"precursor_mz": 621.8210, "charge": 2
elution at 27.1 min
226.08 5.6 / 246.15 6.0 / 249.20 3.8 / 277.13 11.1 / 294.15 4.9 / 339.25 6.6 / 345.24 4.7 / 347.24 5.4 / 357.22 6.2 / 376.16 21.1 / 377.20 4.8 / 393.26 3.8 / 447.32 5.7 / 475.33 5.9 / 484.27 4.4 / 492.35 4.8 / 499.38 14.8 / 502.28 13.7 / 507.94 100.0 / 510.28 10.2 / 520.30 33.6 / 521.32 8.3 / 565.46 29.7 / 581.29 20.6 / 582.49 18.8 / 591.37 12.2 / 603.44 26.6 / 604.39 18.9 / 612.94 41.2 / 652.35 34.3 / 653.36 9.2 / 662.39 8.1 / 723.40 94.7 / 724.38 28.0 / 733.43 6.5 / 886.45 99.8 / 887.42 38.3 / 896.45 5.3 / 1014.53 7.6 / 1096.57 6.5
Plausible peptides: {"LDKYAAAYAEK": "near certain, 99%"}
Modifications: none; Formula: C57H87N13O18; Calculated mass: 1241.6292 Da; Backbone bonds with an ion: 10 of 10; Order not fixed by the main ion series: none
Fragment assignments: 347.24 y3; 510.28 y4; 581.29 y5; 652.35 y6; 723.40 y7; 886.45 y8; 1014.53 y9; 507.94 y9²⁺; 565.46 y10²⁺; 357.22 b3; 520.30 b4; 591.37 b5; 662.39 b6; 733.43 b7; 896.45 b8; 484.27 b9²⁺; 1096.57 b10; 339.25 b3-H2O; 502.28 b4-H2O; 612.94 parent-H2O²⁺; 521.32 b4 iso1; 653.36 y6 iso1; 724.38 y7 iso1; 887.42 y8 iso1

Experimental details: Proteolysis was carried out with trypsin. Mass spectrometer LTQ Orbitrap Velos, fragmentation CID. Fragment tolerance: 0.5 m/z.